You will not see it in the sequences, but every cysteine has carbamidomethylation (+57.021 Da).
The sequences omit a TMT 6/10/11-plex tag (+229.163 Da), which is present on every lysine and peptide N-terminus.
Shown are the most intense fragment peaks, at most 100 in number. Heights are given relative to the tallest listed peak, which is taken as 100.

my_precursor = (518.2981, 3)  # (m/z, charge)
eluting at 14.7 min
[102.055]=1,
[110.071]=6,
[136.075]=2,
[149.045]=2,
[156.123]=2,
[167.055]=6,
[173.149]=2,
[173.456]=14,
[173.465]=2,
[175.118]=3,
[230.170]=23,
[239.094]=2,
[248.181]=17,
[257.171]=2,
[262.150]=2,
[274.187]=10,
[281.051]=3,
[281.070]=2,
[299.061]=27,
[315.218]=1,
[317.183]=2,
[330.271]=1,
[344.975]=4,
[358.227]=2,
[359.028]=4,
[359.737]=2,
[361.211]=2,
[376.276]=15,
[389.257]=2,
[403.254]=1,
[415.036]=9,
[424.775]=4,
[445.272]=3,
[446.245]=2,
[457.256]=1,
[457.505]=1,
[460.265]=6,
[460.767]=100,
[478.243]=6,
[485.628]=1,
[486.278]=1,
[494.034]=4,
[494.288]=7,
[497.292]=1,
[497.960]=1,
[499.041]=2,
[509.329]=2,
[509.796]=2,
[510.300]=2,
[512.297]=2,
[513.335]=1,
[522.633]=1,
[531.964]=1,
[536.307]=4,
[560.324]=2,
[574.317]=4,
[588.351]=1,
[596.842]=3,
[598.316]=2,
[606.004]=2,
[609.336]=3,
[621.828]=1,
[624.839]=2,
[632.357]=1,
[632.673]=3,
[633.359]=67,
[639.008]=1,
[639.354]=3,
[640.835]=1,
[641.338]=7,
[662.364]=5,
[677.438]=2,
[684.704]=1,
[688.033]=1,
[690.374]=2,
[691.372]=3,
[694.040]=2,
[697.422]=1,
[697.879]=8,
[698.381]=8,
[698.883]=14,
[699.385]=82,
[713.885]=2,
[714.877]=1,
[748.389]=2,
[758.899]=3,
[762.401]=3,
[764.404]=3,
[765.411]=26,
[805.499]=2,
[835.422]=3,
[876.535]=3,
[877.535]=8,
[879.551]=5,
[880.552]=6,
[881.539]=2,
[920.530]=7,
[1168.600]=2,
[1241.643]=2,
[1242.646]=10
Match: MKSDPCK
How sure: very high, 99%
PTMs: only the fixed ones
Molecular formula: C58[13C]12H120N13[15N]3O18S2
Precursor mass error: +0.2 ppm
Backbone bonds with an ion: 6 of 6
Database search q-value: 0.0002
From protein: A-kinase anchor protein 4 (AKAP4, Q5JQC9)
Observed mass: 1551.872 Da
Residues the ladder does not order: none
Marked peaks: 376.276 = y_1; 536.307 = y_2; 633.359 = y_3; 317.183 = y_3 2+; 748.389 = y_4; 835.422 = y_5; 596.842 = y_6 2+; 361.211 = b_1; 359.737 = b_2 2+; 805.499 = b_3; 403.254 = b_3 2+; 920.530 = b_4; 460.767 = b_4 2+; 512.297 = precursor-H2O 3+; 560.324 = internal KSD; 230.170 = intact tag

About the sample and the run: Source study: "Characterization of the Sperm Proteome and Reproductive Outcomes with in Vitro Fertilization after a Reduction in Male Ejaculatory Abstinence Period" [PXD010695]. Species sampled: Homo sapiens. Enzyme used for proteolysis: trypsin. How were the spectra acquired? On Orbitrap Fusion, using HCD.